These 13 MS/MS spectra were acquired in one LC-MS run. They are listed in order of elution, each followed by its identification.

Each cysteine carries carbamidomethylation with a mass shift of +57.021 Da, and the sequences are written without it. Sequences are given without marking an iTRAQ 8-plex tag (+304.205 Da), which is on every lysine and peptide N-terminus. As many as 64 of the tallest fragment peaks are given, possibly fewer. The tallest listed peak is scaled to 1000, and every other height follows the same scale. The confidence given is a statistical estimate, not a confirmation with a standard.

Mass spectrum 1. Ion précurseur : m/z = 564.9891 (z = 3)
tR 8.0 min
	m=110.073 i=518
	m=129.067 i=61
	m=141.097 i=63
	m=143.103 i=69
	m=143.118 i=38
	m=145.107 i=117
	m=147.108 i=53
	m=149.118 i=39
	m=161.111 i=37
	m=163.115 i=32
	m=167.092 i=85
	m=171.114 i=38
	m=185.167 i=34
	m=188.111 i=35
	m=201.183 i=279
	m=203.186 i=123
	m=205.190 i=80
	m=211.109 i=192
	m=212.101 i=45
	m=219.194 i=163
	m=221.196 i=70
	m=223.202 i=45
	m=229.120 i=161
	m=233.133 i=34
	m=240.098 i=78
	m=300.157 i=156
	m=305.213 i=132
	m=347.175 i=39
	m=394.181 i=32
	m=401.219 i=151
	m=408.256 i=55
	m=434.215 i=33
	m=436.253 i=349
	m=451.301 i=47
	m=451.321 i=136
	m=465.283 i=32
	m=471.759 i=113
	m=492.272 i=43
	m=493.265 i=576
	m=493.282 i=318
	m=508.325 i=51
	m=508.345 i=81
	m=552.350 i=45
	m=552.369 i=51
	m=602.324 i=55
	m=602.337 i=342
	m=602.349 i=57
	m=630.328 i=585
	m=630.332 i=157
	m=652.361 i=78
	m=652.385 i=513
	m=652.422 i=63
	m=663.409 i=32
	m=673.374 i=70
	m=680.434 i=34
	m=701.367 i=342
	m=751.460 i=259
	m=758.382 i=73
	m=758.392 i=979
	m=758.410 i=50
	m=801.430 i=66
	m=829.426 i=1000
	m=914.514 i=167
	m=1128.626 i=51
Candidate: MGHAGAIVSGGK (confidence 0.99)
Matched intensity: 56%
Peak assignments: 451.321 y1, 508.345 y2, 652.385 y4, 751.460 y5, 436.253 b1, 493.282 b2, 630.332 b3, 701.367 b4, 758.392 b5, 829.426 b6, 471.759 b7^2, 1128.626 b9, 408.256 a1, 465.283 a2, 602.337 a3, 673.374 a4, 801.430 a6, 129.067 internal-AG, 110.073 immonium H, 305.213 cleaved tag

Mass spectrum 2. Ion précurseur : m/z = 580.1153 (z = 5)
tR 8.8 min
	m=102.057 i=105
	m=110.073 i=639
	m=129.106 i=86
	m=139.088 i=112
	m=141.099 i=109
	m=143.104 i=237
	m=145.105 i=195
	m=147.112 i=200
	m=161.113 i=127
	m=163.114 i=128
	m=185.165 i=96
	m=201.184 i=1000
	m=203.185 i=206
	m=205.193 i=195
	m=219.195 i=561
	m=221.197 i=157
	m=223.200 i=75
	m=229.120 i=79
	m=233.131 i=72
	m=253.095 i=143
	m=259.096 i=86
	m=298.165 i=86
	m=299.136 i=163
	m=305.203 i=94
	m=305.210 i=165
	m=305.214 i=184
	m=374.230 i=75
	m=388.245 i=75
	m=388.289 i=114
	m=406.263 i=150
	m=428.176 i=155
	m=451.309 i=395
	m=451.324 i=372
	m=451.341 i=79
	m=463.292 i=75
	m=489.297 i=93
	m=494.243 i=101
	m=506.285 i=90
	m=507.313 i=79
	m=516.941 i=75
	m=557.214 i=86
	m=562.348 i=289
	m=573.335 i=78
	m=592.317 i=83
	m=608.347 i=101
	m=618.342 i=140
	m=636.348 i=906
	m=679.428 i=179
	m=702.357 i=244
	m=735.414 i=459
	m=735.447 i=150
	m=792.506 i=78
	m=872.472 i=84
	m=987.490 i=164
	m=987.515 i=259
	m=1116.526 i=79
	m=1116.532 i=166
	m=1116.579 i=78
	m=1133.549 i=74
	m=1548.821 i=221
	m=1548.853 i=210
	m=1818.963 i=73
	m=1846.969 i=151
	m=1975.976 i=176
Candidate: TTEVHDEKPSNEELVEK (confidence 0.99)
Matched intensity: 45%
Peak assignments: 451.324 y1, 679.428 y3, 792.506 y4, 406.263 b1, 507.313 b2, 636.348 b3, 735.414 b4, 872.472 b5, 987.515 b6, 1116.532 b7, 1548.853 b8, 1846.969 b11, 702.357 b13^3, 562.348 y2-H2O, 388.245 y4-NH3^2, 489.297 b2-H2O, 618.342 b3-H2O, 608.347 a3, 299.136 internal-PSN, 428.176 internal-PSNE, 557.214 internal-PSNEE, 110.073 immonium H, 305.214 cleaved tag

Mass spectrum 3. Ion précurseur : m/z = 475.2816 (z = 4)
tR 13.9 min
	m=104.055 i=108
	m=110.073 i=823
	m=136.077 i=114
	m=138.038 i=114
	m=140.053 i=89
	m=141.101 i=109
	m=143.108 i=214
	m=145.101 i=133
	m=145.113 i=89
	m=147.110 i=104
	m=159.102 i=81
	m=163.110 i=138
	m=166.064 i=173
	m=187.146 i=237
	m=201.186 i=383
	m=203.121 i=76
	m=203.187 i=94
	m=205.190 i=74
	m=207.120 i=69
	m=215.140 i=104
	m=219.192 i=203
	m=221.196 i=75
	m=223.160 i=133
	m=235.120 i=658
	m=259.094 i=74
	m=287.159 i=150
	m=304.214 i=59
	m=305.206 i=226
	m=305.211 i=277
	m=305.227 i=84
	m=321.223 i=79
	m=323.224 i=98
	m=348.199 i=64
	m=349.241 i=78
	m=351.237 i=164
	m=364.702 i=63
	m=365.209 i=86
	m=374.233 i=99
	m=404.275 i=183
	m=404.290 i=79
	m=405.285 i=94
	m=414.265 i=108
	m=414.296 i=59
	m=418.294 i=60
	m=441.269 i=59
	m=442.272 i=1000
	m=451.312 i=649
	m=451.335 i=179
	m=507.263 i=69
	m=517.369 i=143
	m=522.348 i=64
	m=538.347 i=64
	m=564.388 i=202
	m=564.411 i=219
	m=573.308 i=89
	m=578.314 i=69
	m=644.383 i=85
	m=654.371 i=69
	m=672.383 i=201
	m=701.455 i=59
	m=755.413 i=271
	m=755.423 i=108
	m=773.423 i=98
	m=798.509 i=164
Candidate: HMVTIVDPHIK (confidence 0.99)
Matched intensity: 43%
Peak assignments: 451.312 y1, 564.411 y2, 701.455 y3, 351.237 y3^2, 798.509 y4, 442.272 b1, 573.308 b2, 287.159 b2^2, 672.383 b3, 773.423 b4, 654.371 b3-H2O, 755.413 b4-H2O, 644.383 a3, 348.199 internal-PHI, 104.055 immonium M, 110.073 immonium H, 305.211 cleaved tag

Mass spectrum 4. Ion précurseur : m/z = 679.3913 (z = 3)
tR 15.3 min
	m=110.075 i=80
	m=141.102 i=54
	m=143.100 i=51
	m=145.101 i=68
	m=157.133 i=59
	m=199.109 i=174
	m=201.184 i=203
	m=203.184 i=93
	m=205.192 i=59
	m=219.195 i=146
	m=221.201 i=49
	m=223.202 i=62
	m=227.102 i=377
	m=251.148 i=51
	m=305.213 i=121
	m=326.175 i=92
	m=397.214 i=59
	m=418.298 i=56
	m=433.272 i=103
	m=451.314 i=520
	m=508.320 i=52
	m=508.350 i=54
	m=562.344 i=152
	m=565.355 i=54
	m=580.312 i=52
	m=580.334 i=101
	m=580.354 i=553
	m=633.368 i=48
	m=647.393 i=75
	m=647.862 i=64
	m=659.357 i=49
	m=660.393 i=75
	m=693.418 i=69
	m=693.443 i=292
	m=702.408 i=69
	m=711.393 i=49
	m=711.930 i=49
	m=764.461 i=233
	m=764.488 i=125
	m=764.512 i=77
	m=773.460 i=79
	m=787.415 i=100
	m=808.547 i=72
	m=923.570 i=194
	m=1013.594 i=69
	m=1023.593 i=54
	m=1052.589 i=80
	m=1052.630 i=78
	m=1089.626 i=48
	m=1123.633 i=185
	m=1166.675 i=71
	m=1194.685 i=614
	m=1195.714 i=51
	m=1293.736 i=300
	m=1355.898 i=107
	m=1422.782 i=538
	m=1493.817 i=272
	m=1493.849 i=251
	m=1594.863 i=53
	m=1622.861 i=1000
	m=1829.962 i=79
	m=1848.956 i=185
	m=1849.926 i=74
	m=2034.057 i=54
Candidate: GAPEQILHLAHNK (confidence 0.90)
Matched intensity: 12%
Peak assignments: 451.314 y1, 565.355 y2, 702.408 y3, 773.460 y4, 1023.593 y6, 433.272 b2, 659.357 b4, 787.415 b5, 1013.594 b7

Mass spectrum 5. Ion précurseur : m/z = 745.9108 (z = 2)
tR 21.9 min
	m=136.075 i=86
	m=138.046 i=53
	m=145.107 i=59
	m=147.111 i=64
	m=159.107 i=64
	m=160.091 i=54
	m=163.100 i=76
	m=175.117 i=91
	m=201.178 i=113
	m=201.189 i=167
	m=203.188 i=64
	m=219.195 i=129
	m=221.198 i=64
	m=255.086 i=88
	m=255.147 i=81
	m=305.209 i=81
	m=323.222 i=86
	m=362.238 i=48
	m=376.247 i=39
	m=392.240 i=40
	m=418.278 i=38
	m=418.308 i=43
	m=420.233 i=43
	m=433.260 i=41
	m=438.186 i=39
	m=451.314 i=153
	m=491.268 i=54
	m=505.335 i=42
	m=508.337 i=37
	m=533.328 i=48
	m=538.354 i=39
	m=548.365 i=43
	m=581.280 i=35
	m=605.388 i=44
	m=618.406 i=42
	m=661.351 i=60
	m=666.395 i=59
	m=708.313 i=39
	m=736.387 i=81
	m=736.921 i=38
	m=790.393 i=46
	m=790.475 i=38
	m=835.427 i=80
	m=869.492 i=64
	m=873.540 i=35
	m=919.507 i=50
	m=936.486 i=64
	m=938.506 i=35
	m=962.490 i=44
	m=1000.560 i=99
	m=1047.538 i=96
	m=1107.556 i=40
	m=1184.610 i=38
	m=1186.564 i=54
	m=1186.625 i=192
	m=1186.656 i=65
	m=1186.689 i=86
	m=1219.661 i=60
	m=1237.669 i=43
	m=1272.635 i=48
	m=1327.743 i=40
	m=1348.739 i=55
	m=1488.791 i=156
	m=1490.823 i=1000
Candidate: GEMNVTLGIPR (confidence 0.90)
Matched intensity: 32%
Peak assignments: 175.117 y1, 1000.560 y9, 362.238 b1, 491.268 b2, 835.427 b5, 936.486 b6, 1219.661 b9, 255.147 y2-NH3, 736.921 precursor-H2O^2, 1490.823 precursor

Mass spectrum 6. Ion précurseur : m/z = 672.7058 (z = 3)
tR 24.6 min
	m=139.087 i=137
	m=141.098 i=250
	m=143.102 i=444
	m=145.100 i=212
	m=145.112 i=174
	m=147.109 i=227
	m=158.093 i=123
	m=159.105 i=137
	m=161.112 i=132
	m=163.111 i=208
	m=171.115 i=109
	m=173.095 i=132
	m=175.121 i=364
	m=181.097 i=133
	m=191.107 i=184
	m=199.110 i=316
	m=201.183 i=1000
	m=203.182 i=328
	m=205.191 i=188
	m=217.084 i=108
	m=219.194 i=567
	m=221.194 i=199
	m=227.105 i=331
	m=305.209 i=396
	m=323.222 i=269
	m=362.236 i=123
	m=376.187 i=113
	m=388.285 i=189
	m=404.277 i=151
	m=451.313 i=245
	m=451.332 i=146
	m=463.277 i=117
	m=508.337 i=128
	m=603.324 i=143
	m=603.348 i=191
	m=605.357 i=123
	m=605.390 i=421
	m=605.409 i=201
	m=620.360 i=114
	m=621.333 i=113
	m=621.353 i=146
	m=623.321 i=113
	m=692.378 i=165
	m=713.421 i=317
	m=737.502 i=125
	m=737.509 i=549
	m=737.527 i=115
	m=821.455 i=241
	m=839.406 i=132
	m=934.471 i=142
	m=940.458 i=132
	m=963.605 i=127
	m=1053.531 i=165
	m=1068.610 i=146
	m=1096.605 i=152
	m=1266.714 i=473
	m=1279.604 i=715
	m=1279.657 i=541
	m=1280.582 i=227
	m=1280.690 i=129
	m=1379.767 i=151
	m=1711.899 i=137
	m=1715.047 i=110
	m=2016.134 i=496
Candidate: KPELTSEVMAFR (confidence 0.99)
Matched intensity: 18%
Peak assignments: 175.121 y1, 623.321 y5, 839.406 y7, 940.458 y8, 1053.531 y9, 1279.657 y11, 737.509 b1, 963.605 b3, 158.093 y1-NH3, 2016.134 precursor

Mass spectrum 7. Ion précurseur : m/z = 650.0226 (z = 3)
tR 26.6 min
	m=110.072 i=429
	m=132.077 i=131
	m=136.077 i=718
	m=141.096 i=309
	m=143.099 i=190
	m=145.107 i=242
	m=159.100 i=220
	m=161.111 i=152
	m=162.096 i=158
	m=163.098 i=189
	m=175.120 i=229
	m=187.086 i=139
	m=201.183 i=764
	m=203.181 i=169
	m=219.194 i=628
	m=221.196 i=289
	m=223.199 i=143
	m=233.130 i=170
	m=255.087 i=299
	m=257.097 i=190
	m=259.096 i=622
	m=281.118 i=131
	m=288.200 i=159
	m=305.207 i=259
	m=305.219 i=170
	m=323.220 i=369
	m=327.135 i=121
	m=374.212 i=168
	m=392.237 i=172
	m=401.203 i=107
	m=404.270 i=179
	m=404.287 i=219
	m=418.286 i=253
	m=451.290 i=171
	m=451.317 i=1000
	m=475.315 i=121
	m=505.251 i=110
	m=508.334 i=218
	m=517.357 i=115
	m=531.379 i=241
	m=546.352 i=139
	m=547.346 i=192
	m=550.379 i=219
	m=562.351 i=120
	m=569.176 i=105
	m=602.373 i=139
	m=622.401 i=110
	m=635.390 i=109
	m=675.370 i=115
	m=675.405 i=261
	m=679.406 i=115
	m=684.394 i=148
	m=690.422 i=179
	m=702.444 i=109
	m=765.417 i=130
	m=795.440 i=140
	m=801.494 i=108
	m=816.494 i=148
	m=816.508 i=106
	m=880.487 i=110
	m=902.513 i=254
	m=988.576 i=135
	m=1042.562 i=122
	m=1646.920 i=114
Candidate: VAAEIGGFGGYGGGK (confidence 0.99)
Matched intensity: 22%
Peak assignments: 451.317 y1, 508.334 y2, 404.287 b1, 475.315 b2, 546.352 b3, 675.405 b4, 902.513 b7, 547.346 y3-H2O, 136.077 immonium Y

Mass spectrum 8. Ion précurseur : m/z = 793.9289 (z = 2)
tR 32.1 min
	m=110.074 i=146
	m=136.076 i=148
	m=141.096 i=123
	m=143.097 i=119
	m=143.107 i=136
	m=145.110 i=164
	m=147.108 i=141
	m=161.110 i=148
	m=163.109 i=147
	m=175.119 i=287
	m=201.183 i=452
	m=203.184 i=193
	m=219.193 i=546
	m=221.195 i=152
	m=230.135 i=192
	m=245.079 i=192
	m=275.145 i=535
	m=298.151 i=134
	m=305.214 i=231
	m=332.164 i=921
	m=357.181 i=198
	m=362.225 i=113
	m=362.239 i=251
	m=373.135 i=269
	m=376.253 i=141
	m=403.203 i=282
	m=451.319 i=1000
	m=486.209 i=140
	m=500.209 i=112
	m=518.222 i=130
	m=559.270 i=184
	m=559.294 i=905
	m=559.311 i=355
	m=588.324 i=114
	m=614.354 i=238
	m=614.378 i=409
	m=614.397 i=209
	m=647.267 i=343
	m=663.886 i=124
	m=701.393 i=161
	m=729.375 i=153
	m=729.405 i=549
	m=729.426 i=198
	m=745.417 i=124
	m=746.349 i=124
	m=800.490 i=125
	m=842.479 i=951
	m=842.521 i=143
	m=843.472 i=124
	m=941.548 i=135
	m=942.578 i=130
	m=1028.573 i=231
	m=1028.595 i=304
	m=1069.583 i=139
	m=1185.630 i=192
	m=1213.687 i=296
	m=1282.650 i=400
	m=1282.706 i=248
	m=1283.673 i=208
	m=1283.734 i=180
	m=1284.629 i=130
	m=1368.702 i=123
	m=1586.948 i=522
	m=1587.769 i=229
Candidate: GPEIVIDWPTR (confidence 0.90)
Matched intensity: 13%
Peak assignments: 175.119 y1, 559.294 y4, 362.239 b1, 588.324 b3, 800.490 b5, 1028.595 b7, 305.214 cleaved tag

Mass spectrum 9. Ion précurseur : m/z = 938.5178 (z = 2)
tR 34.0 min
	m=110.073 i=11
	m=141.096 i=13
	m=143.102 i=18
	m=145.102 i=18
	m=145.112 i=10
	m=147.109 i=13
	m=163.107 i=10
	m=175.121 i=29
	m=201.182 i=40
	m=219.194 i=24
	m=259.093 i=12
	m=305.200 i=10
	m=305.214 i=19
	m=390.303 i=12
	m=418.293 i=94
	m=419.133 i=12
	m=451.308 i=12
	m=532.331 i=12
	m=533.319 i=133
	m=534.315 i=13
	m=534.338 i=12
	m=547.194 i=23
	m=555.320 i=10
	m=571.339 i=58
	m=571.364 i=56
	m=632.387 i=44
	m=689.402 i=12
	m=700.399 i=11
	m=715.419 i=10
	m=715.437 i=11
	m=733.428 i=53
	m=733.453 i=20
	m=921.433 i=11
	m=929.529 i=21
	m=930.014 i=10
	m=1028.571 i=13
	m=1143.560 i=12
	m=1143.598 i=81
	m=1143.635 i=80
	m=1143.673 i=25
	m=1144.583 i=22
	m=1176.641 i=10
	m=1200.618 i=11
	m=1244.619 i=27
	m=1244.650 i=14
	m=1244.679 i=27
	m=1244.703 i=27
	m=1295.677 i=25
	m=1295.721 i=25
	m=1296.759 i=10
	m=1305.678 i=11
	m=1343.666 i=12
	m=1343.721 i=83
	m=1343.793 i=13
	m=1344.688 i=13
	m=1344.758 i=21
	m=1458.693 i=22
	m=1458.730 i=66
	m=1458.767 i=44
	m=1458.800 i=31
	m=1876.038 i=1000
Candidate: LDVTPAQFEPSLVR (confidence 0.99)
Matched intensity: 66%
Peak assignments: 175.121 y1, 571.364 y5, 700.399 y6, 1143.598 y10, 1244.650 y11, 1343.721 y12, 1458.767 y13, 418.293 b1, 533.319 b2, 632.387 b3, 733.428 b4, 1176.641 b8, 1305.678 b9, 1028.571 y9-H2O, 715.437 b4-H2O, 390.303 a1, 929.529 precursor-H2O^2, 930.014 precursor-NH3^2, 1876.038 precursor

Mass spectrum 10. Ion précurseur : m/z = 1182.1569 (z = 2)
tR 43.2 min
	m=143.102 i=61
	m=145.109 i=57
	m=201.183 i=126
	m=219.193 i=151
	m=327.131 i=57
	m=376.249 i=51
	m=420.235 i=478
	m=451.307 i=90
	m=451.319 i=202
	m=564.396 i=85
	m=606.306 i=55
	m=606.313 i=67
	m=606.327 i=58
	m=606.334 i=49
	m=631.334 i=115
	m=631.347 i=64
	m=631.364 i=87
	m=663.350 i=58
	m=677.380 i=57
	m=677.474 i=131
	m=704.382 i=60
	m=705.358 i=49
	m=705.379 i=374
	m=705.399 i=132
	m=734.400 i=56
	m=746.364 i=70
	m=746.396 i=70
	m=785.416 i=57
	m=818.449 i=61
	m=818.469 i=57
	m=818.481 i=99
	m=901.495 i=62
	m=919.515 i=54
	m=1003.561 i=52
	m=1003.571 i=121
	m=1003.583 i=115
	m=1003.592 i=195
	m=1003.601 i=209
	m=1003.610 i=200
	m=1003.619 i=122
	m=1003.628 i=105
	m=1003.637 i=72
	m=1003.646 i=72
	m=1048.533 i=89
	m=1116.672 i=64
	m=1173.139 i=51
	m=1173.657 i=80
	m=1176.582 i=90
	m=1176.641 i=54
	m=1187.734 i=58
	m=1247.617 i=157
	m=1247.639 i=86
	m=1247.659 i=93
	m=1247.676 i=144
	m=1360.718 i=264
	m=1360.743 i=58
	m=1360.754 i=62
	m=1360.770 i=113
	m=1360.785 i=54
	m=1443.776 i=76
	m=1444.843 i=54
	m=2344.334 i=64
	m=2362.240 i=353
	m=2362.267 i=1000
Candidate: DWVLTEQALPNDLLK (confidence 0.99)
Matched intensity: 30%
Peak assignments: 451.319 y1, 564.396 y2, 677.474 y3, 1003.610 y6, 1116.672 y7, 1187.734 y8, 1444.843 y10, 420.235 b1, 606.313 b2, 705.379 b3, 818.469 b4, 919.515 b5, 1176.641 b7, 1247.659 b8, 1360.743 b9, 901.495 b5-H2O, 677.380 a3, 1173.657 precursor-NH3^2, 327.131 internal-PND

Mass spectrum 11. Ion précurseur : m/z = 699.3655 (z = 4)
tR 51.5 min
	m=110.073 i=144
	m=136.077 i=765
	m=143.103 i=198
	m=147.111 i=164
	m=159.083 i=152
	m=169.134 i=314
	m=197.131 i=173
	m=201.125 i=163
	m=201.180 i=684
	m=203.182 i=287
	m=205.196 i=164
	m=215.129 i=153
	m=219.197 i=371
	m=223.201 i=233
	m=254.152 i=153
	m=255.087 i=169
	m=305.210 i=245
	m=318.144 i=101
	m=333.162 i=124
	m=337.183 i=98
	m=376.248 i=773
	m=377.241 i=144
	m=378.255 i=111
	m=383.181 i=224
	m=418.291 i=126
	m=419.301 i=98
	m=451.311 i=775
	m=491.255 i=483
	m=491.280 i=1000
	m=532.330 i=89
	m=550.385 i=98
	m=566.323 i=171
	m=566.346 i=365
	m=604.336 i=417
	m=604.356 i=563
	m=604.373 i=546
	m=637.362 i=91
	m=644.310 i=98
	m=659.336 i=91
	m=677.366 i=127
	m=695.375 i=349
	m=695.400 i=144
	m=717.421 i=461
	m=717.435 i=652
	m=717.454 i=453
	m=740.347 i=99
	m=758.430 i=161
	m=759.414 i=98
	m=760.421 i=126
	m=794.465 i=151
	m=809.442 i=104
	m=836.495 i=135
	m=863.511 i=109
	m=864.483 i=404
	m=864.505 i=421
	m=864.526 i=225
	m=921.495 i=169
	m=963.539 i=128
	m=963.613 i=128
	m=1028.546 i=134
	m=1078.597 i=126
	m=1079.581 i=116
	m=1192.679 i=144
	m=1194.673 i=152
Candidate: ADLLFVDNPVGTGYSFVEDK (confidence 0.99)
Matched intensity: 38%
Peak assignments: 451.311 y1, 566.346 y2, 695.375 y3, 794.465 y4, 1028.546 y6, 376.248 b1, 491.280 b2, 604.356 b3, 717.454 b4, 864.505 b5, 1078.597 b7, 677.366 y3-H2O, 136.077 immonium Y, 305.210 cleaved tag

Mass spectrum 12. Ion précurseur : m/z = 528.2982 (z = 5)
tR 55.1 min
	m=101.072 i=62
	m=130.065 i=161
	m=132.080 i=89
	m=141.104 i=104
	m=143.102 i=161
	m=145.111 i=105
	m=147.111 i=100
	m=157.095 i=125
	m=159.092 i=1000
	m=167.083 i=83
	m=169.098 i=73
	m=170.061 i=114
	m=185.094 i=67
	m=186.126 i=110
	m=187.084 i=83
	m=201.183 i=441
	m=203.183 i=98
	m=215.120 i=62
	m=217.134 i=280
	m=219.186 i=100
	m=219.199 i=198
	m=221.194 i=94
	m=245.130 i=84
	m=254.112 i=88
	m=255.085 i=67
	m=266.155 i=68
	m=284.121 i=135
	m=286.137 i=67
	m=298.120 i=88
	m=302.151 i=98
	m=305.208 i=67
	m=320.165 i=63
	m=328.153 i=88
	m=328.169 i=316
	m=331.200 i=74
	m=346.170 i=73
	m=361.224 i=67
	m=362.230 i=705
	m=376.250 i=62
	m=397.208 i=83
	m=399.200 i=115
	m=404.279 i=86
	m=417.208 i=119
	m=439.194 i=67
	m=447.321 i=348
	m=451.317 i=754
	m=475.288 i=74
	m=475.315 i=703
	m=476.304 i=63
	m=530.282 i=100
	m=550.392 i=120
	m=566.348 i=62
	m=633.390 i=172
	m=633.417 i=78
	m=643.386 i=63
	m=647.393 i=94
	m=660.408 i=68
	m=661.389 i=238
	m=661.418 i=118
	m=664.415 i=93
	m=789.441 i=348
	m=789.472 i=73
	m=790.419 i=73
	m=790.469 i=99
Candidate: GLWQPFTALLGDSPSVNVK (confidence 0.90)
Matched intensity: 48%
Peak assignments: 451.317 y1, 550.392 y2, 664.415 y3, 362.230 b1, 475.315 b2, 661.389 b3, 789.441 b4, 647.393 y3-NH3, 643.386 b3-H2O, 447.321 a2, 633.390 a3, 286.137 internal-LGD, 417.208 internal-PFTA, 159.092 immonium W, 305.208 cleaved tag

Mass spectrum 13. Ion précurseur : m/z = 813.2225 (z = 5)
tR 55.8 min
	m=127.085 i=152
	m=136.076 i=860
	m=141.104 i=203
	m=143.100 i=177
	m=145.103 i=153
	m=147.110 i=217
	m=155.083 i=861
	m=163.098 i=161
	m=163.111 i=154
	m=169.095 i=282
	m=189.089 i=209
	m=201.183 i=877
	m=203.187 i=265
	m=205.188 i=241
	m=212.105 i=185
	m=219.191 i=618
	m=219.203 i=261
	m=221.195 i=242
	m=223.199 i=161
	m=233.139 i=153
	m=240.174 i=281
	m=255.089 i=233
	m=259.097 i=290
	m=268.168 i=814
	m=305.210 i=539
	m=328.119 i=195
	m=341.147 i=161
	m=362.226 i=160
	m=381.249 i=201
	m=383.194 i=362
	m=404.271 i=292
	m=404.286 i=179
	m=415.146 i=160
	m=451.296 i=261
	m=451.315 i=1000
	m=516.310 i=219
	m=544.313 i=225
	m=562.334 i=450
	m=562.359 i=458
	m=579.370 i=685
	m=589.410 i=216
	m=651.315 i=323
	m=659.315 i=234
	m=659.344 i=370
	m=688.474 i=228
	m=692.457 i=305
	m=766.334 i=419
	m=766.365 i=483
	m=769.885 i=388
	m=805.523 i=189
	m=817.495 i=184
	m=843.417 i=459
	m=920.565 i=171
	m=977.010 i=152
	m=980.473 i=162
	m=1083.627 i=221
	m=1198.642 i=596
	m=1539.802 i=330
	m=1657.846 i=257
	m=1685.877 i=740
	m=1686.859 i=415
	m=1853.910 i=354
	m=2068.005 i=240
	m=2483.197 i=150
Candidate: GSSDDKPNEFPAVDTEDSVPGILYDLLQK (confidence 0.90)
Matched intensity: 43%
Peak assignments: 451.315 y1, 579.370 y2, 692.457 y3, 805.523 y4, 920.565 y5, 1083.627 y6, 362.226 b1, 651.315 b4, 766.365 b5, 1198.642 b6, 769.885 b9^2, 1685.877 b10, 843.417 b10^2, 1853.910 b12, 977.010 b13^2, 2068.005 b14, 562.359 y2-NH3, 2483.197 b18-NH3, 1657.846 a10, 381.249 internal-PGIL, 544.313 internal-PGILY, 136.076 immonium Y, 305.210 cleaved tag

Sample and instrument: Species: Arachis hypogaea. Experimental condition: run type: fraction series; material: shell; extract: high-pH reversed-phase peptide fraction; itraq channels: mixed treatment conditions. Peptides were produced with trypsin as the protease. The peptides were measured on TripleTOF 5600.